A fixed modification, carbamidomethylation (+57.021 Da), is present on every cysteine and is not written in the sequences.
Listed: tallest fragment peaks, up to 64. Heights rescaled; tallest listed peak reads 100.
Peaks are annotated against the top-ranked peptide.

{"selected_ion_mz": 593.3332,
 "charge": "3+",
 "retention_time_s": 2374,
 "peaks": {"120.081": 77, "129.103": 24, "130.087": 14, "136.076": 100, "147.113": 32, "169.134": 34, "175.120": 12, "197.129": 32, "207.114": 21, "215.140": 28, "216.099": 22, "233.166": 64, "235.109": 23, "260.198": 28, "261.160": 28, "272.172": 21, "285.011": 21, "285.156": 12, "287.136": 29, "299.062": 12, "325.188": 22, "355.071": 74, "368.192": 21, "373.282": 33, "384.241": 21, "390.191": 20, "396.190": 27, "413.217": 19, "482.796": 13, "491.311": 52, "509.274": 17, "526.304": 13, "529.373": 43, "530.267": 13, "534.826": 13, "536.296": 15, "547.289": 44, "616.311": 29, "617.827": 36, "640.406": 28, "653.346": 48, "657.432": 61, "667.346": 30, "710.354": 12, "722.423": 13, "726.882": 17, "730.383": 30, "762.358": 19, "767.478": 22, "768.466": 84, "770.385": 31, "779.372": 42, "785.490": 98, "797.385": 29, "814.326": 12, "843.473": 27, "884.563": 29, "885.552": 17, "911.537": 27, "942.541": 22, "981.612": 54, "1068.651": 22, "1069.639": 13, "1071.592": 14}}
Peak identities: y_1 147.113, y_2 260.198, y_3 373.282, y_5 529.373, y_6 657.432, y_7 785.490, y_8 884.563, y_9 981.612, y_9(2+) 491.311, y_10 1068.651, y_10(2+) 534.826, b_2 261.160, b_5 547.289, b_6 710.354, b_7 797.385, y_1-H2O 129.103, y_1-NH3 130.087, y_6-NH3 640.406, y_7-NH3 768.466, y_9-NH3(2+) 482.796, b_5-NH3 530.267, b_7-H2O 779.372, a_2 233.166, internal PV-CO 169.134, internal PV 197.129, internal AY-CO 207.114, internal LT 215.140, internal TN 216.099, internal AY 235.109, internal QGV 285.156, internal TNA 287.136, internal PVQ 325.188, internal VQQG 413.217, immonium F 120.081, immonium Y 136.076
Top candidate: FLTNAYSPVQQGVIIK
Conf.: almost certain, 99%
Could also be: -
PTMs: none
Chemical formula: C83H132N20O23
Calculated monoisotopic mass: 1776.9774 Da
Error: +0.2 ppm
Source protein: PiggyBac transposable element-derived protein 5 (PGBD5, Q8N414)
Species: Homo sapiens
Observed mass: 1776.978 Da
Order not fixed by the main ion series: F1-L2, T3-A5, G12-V13

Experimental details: Species sampled: Homo sapiens. Proteolysis was carried out with trypsin. Fragmentation by HCD.